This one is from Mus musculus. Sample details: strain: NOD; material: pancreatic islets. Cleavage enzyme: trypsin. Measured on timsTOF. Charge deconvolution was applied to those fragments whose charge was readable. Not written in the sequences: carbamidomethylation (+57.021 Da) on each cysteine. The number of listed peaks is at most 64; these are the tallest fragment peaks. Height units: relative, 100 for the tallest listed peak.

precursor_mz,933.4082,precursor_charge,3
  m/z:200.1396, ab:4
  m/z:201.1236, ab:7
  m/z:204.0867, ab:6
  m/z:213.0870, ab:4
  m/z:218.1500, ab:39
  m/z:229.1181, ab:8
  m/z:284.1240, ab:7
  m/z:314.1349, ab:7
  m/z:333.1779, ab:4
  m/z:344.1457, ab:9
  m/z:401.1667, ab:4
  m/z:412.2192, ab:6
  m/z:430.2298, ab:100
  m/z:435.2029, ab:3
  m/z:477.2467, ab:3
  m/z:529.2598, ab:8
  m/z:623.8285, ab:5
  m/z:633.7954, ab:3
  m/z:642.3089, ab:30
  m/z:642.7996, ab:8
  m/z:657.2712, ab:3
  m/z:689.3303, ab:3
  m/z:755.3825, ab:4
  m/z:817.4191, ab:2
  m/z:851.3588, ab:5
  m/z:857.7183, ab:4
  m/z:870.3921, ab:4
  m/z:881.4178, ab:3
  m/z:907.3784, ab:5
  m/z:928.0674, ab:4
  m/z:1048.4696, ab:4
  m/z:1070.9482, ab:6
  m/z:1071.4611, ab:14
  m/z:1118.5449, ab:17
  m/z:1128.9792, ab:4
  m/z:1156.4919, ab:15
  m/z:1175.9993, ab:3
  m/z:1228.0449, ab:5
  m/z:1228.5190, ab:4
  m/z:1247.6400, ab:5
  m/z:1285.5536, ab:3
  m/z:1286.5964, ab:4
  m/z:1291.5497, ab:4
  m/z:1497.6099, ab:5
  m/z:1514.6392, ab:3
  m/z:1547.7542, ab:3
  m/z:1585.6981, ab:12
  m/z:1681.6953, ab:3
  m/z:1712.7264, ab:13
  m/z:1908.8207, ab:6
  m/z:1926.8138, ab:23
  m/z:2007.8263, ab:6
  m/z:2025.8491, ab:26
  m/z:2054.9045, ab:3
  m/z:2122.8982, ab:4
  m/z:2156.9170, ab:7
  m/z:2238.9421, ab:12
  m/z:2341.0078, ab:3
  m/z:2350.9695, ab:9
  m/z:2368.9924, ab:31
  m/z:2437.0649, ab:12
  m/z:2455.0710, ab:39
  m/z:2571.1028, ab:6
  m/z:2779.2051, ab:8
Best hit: no peptide assigned
Neutral mass: 2797.203 Da